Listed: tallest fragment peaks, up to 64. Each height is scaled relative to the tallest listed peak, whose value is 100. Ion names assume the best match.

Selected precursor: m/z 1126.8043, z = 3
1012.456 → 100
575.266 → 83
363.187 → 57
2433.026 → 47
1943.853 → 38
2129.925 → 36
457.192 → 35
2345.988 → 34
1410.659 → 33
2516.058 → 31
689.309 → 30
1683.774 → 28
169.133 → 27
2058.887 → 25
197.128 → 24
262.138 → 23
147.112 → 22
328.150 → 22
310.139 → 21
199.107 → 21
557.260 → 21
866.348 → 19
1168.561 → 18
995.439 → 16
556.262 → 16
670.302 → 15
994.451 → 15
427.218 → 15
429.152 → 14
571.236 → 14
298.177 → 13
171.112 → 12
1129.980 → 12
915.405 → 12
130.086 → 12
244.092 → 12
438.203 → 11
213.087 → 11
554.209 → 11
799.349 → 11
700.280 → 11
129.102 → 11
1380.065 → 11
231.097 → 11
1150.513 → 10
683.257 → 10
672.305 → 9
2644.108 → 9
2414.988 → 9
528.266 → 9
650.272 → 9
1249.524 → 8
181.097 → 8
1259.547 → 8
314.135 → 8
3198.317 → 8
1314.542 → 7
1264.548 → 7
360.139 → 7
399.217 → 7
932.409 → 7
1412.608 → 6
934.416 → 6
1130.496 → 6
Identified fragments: y_1 147.11, y_2 262.14, y_3 363.19, y_5 575.27, y_6 689.31, y_8 915.41, y_9 1012.46, y_10 1168.56, y_12 1410.66, y_14 1683.77, y_16 1943.85, y_17 2058.89, y_18 2129.93, y_19^2 1129.98, y_20 2345.99, y_21 2433.03, b_2 197.13, b_3 298.18, b_4 427.22, b_5 556.26, b_6 670.30, b_7 799.35, y_1-18 129.10, y_1-17 130.09, y_4-17^2 231.10, y_5-18 557.26, y_9-18 994.45, y_9-17 995.44, y_22-64 2516.06, a_2 169.13, a_5 528.27, internal PT-28 171.11, internal PT-18 181.10, internal PT 199.11, internal PD 213.09, internal EN 244.09, internal PTE-18 310.14, internal PDT 314.14, internal PTE 328.15, internal TEE 360.14, internal PTEE 457.19, internal PTEEN 571.24, internal PPENPD 650.27, internal PTEENE 700.28
Candidate: VPTEENEM[+15.9949]SSEADMEC[+57.0215]LNQRPPENPDTDK
ID confidence: 99%
Not ruled out: n/a
PTMs: oxidation on M8 and carbamidomethylation on C16
Formula: C134H212N38O58S3
Calculated mass: 3377.3970 Da
Explained intensity: 85%
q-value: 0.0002
Measured neutral mass: 3377.391 Da
Residues whose order the peaks leave open: V1-P2, M14-E15, C16-L17, N18-Q19, P22-E23, P25-D26

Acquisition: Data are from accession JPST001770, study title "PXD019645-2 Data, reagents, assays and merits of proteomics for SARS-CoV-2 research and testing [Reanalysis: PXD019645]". Digested with trypsin. Measured on Orbitrap Fusion Lumos.